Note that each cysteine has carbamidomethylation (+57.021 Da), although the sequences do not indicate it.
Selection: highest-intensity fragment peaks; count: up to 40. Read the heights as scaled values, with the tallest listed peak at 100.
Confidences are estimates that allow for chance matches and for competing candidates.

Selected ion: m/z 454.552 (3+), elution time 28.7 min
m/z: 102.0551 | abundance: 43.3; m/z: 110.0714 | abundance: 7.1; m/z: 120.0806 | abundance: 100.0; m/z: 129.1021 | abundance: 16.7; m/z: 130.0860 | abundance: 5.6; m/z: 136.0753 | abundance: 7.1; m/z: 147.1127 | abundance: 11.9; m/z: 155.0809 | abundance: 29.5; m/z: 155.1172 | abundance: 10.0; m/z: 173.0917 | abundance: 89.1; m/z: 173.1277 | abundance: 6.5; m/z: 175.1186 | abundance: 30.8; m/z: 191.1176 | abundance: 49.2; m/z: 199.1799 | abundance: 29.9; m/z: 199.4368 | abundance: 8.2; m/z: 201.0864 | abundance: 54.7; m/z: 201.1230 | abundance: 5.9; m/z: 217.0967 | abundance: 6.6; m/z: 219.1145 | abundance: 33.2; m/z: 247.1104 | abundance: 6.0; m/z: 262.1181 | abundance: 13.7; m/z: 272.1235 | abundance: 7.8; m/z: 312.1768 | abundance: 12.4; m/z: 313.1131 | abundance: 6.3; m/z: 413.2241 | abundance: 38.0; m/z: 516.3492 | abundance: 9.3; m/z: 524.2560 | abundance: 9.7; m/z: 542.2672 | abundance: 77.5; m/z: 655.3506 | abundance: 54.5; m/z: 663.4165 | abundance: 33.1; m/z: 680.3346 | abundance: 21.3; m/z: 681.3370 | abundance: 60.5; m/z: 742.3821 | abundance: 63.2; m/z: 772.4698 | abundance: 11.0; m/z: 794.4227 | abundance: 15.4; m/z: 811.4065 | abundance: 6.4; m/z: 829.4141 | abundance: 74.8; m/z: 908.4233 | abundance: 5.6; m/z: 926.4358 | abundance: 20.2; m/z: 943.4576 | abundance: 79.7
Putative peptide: AEAFNSSIETHR - 99%
PTMs: none
Elemental formula: C57H88N18O21
Monoisotopic mass: 1360.6371 Da
Matched intensity: 75%
Backbone bonds with an ion: 10 of 11
Source protein: Putative alpha-actinin (G4VBW4)
Position in protein: 638-649
Protein's organism: Schistosoma mansoni
Stretches of unproven order: A1-E2
Identified fragments:
imm. E 102.0551
imm. H 110.0714
imm. F 120.0806
a2 173.0917
int. SI-CO 173.1277
y1 175.1186
int. AF-CO 191.1176
b2 201.0864
int. SI 201.1230
int. AF 219.1145
int. FN 262.1181
b3 272.1235
y2 312.1768
y3 413.2241
y4-H2O 524.2560
y4 542.2672
y5 655.3506
y6 742.3821
y7-H2O 811.4065
y7 829.4141
y8-NH3 926.4358
y8 943.4576

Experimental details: The sample derives from Schistosoma mansoni. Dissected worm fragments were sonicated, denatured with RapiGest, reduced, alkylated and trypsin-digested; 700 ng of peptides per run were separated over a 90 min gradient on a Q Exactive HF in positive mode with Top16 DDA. Experimental condition: material: esophageal fragment of adult worm; time: adult, 45 days after mouse infection. Enzymatic digestion was performed using trypsin. Data acquired on Q Exactive HF.